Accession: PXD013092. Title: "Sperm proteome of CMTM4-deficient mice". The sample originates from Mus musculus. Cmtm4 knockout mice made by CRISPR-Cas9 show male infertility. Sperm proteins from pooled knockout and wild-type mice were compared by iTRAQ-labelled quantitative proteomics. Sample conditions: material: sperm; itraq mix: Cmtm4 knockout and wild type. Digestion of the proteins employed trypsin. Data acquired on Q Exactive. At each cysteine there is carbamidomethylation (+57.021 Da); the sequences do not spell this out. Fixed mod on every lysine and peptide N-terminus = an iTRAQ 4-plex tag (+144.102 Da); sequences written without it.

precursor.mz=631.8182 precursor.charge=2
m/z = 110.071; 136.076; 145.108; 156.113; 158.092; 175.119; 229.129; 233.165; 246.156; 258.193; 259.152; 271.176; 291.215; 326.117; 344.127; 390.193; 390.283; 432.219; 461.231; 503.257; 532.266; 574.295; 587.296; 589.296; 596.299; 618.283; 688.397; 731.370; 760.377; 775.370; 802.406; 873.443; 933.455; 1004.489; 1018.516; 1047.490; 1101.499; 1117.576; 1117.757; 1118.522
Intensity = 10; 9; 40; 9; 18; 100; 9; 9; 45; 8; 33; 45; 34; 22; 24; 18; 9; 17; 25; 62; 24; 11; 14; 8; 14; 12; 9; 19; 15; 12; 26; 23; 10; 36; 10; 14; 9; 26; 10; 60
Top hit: NMAALDAADRA
Probability correct: 99%
Other candidates: none found
PTMs: only the fixed ones; Molecular formula: C48[13C]3H87N16[15N]O18S; Theoretical neutral mass: 1261.6207 Da; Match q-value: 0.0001; Source protein: CDP-diacylglycerol--inositol 3-phosphatidyltransferase (Cdipt, Q8VDP6); Residues: 200-210; Protein's organism: Mus musculus; Measured neutral mass: 1261.622 Da; Order not shown by the fragments: A8-D9
Fragment matches: cleaved tag at 145.108; y2-NH3 at 229.129; y2 at 246.156; b1 at 259.152; b2 at 390.193; y4 at 432.219; b3 at 461.231; y5 at 503.257; b4 at 532.266; b10++ at 587.296; y6 at 618.283; y7 at 731.370; b6 at 760.377; y8 at 802.406; y9 at 873.443; y10 at 1004.489